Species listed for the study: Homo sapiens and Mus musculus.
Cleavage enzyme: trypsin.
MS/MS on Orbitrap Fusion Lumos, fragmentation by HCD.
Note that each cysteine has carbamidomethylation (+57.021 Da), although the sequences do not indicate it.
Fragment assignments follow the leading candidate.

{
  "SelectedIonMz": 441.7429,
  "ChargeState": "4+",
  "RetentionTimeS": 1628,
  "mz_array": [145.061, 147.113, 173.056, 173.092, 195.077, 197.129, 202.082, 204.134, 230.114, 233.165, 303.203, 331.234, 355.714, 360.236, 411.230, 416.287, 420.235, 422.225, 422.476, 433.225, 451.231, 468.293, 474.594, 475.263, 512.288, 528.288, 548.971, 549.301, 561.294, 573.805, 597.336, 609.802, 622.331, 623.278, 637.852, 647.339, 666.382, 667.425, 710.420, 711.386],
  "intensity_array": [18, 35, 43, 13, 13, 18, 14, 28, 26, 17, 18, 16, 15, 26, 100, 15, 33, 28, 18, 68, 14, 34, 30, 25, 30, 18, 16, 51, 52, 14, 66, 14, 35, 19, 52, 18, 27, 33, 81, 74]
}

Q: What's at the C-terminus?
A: Lysine (K).

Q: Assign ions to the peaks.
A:
y1	147.113
y3	360.236
y4	475.263
y5	622.331
y11^2	637.852
y12^2	711.386
y12^3	474.594
y13^3	512.288
b2	230.114

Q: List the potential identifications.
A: {"TQIFGDRKPVFDGRK": 0.99}

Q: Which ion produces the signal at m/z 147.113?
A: You are looking at y1 at m/z 147.113, which corresponds to the last residue (K), charge 1+.